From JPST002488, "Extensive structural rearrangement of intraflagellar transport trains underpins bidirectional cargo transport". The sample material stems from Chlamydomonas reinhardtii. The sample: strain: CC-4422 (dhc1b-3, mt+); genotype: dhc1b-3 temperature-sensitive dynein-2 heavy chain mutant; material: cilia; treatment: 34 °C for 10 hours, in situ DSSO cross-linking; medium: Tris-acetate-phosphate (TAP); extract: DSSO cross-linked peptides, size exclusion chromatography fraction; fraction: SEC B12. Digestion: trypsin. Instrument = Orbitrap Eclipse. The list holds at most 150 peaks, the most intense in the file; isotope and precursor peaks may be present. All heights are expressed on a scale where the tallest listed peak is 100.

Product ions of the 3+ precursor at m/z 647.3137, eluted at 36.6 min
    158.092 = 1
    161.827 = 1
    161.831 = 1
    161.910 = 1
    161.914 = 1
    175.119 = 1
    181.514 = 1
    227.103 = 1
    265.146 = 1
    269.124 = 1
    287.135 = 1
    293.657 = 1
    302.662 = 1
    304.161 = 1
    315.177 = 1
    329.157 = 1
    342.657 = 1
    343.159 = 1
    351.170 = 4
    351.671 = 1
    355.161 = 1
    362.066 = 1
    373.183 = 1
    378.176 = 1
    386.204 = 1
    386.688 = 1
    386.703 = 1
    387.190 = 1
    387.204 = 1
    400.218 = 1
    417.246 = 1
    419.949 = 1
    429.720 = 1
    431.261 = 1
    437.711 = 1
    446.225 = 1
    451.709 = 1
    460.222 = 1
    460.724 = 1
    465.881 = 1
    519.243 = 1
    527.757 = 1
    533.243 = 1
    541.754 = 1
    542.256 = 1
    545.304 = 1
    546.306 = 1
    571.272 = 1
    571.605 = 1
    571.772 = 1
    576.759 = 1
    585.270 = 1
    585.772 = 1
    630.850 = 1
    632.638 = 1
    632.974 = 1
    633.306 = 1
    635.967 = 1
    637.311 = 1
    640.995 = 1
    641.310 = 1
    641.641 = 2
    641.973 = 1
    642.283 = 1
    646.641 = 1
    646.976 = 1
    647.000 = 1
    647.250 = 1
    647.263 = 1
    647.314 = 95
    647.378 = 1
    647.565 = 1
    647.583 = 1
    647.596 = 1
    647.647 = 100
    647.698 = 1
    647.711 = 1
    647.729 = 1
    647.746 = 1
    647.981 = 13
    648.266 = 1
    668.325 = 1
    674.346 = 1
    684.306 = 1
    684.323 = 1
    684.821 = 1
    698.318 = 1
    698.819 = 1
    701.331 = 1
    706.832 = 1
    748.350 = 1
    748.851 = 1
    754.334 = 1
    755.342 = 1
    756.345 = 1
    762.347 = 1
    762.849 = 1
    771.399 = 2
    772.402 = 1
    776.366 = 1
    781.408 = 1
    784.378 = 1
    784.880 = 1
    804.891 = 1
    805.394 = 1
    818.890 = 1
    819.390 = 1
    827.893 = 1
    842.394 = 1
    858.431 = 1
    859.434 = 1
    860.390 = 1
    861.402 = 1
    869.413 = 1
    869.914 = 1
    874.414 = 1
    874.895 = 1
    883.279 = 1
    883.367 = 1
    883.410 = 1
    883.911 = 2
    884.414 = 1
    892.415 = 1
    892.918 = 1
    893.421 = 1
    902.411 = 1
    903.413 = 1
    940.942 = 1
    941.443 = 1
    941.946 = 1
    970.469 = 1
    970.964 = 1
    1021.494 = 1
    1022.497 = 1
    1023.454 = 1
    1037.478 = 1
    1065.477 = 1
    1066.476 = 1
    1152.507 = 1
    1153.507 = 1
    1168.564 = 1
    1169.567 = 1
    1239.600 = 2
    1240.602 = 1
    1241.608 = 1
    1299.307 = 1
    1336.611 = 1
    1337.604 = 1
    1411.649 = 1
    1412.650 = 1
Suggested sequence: RTDRGDAFYSPEQLER (confidence 0.99)
Molecular formula: C82H126N26O29 | Mass error: +0.4 ppm | Protein match: Uncharacterized protein (CHLRE_17g740261v5, A0A2K3CRP4) | Location: 412-427 | Organism: Chlamydomonas reinhardtii | Observed mass: 1938.919 Da | Order not fixed by the main ion series: T2-D3
Fragment assignments:
ion	m/z
prec+++	647.314
b6++	351.170
y10+	1239.600
y6+	771.399
prec-NH3+++	641.641
b15++ M+1	883.911
y7+	858.431
y1+	175.119
b12++	698.318
y10+ M+1	1240.602
b15++	883.410
b6++ M+1	351.671
b10++	585.270
prec-H2O+++	641.310
b12++ M+1	698.819
prec-NH3+++ M+1	641.973
y8+	1021.494
b13++	762.347
b8-NH3+	902.411
b13++ M+1	762.849
y4+	545.304
b7-NH3+	755.342
y6++	386.204
y13++ M+1	784.880
y15++	892.415
y6+ M+1	772.402
y13++	784.378
b3+	373.183
b8++	460.222
y8+ M+1	1022.497
b9++	541.754
b10++ M+1	585.772
b7++	386.688
y9+	1168.564
y7+ M+1	859.434
y15++ M+1	892.918
b6-NH3++	342.657
b8++ M+1	460.724
y5+	674.346
b4++	265.146
b15++ M+2	884.414
b14++	818.890
b9-NH3+	1065.477
b8-NH3+ M+1	903.413
b6-NH3+	684.306
b10-NH3+	1152.507
y3+	417.246
b10-NH3++	576.759
b9++ M+1	542.256
int PEQ	355.161
y2-NH3+	287.135
b7-NH3+ M+1	756.345
b9-NH3+ M+1	1066.476
b15-NH3++	874.895
y12+ M+1	1412.650
y2+	304.161
b7-NH3++	378.176
y9+ M+1	1169.567
int PE	227.103
y7++	429.720
b8-NH3++	451.709
y6++ M+1	386.703
prec++	970.469
y12+	1411.649
b7++ M+1	387.190
b10-NH3+ M+1	1153.507
y11-NH3+	1337.604
y3-NH3+	400.218
y11-H2O+	1336.611
b5++	293.657
b6+	701.331
y1-NH3+	158.092
prec++ M+1	970.964
y4+ M+1	546.306
y15++ M+2	893.421
b6-NH3++ M+1	343.159
int DRG	329.157
y10+ M+2	1241.608
b9-NH3++	533.243
y6++ M+2	387.204